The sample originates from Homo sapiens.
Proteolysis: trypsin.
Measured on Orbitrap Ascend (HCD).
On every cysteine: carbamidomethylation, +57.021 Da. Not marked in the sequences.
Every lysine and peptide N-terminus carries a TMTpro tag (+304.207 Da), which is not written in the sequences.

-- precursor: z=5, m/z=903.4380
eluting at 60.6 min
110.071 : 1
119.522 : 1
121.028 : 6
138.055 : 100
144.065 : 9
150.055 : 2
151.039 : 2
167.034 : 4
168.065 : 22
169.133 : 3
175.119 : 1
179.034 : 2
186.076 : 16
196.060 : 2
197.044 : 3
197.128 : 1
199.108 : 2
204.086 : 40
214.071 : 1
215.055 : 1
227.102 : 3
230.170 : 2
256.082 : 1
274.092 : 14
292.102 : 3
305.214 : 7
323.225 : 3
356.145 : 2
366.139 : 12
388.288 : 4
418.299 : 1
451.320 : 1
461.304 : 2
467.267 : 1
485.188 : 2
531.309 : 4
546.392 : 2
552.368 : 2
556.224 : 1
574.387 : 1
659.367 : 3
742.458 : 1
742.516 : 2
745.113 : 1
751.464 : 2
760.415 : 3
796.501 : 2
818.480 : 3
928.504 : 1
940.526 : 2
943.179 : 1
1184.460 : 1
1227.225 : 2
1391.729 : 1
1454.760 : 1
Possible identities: not identified
Neutral mass: 4512.154 Da